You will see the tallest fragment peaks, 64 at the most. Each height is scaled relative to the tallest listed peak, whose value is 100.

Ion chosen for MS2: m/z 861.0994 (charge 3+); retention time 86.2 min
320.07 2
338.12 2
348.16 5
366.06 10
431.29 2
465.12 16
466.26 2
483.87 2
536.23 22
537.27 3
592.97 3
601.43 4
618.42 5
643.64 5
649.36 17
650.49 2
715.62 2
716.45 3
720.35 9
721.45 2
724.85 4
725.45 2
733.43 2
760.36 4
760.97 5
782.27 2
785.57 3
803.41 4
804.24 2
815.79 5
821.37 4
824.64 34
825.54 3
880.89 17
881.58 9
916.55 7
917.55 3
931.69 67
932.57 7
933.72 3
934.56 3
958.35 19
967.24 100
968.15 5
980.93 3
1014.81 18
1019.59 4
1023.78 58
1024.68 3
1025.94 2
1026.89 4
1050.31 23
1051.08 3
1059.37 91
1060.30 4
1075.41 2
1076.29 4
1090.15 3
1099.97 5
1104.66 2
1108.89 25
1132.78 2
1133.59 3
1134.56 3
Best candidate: (fo)-SSYVALATLQAYTSMHLFFQFK [80%]
Precursor neutral mass: 2580.276 Da
Assignments: 967.24 (y16(2+)), 1059.37 (y18(2+)), 931.69 (y15(2+)), 1023.78 (y17(2+)), 824.64 (y13(2+)), 1108.89 (y19(2+)), 1050.31 (y18-18(2+)), 536.23 (b5), 1014.81 (y17-18(2+)), 880.89 (y14(2+)), 649.36 (b6), 465.12 (b4), 366.06 (b3), 720.35 (b7), 348.16 (b3-18), 724.85 (y11(2+)), 803.41 (b8-18), 760.36 (y12(2+)), 821.37 (b8), 934.56 (b9), 1133.59 (b11), 537.27 (b5 iso1), 721.45 (b7 iso1), 338.12 (a3), 466.26 (b4 iso1), 650.49 (b6 iso1), 804.24 (b8-18 iso1)

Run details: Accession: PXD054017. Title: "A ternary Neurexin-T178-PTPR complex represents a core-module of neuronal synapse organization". Organisms in this study: Mus musculus and Rattus norvegicus. Sample details: material: brain membrane fraction; treatment: affinity purification with anti-NRX1-3; method: Orbitrap Elite, CID top10. Digest: trypsin. Ion dissociation was performed by CID. Fragment m/z values are accurate only to about 0.5.